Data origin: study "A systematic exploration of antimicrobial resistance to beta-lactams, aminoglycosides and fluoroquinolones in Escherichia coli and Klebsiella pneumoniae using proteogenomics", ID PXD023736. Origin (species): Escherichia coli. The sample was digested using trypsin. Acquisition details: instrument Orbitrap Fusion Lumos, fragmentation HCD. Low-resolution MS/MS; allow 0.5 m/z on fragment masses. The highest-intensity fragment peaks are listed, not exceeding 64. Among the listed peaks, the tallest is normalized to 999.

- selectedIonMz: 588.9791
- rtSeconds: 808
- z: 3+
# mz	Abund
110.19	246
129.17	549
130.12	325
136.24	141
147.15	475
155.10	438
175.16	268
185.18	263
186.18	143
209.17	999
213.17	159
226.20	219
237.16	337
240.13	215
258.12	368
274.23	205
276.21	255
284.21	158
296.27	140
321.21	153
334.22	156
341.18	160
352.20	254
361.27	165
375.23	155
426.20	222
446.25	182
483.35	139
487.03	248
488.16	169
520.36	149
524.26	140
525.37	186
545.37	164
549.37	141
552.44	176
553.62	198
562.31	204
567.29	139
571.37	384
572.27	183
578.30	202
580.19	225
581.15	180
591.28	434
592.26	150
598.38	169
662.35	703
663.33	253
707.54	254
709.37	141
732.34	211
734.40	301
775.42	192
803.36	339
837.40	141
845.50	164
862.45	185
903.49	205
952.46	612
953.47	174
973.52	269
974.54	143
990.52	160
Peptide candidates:
* HVDPAAAIQQGKVESSK, 99%
Elemental formula: C75H125N23O26
Calculated mass: 1763.9166 Da
Bond coverage: 11 of 16
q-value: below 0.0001
Source protein: Fumarate reductase iron-sulfur subunit (frdB, P0AC49)
Taxon: Escherichia coli
Fragment assignments: 129.17: y1-H2O | 147.15: y1 | 209.17: a2 | 237.16: b2 | 296.27: b6(2+) | 321.21: y3 | 352.20: b3 | 520.36: b5 | 549.37: y5 | 552.44: y10(2+) | 591.28: b6 | 592.26: b6 iso1 | 662.35: b7 | 663.33: b7 iso1 | 707.54: y14(2+) | 734.40: y7 | 775.42: b8 | 845.50: y8-NH3 | 862.45: y8 | 903.49: b9 | 973.52: y9-NH3 | 974.54: y9-NH3 iso1 | 990.52: y9